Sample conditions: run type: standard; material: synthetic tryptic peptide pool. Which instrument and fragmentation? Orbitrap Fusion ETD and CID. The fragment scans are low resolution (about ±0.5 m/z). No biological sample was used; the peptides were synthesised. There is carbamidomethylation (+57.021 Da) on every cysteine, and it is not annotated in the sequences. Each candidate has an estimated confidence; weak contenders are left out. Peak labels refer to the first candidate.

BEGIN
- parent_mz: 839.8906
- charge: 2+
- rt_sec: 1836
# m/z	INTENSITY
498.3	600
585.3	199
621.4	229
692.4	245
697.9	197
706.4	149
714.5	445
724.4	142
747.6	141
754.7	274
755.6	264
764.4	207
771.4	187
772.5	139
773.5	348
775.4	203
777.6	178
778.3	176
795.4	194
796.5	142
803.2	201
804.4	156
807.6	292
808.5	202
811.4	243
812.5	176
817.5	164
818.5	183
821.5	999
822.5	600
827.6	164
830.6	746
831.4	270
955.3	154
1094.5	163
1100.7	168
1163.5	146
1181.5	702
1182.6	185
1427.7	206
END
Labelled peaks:
498.3	y5
585.3	y6
773.5	y8
830.6	parent-H2O++
1094.5	b10
1163.5	b11-H2O
1181.5	b11
1182.6	b11 isotope
Sequences that fit:
1) ASFATYQHSTSPGPLD	90%
Mods: none
Share of listed intensity explained: 29%
Backbone bonds with an ion: 3 of 15
Neutral mass: 1677.767 Da
Order not fixed by the main ion series: A1-H8, S9-T10, P12-D16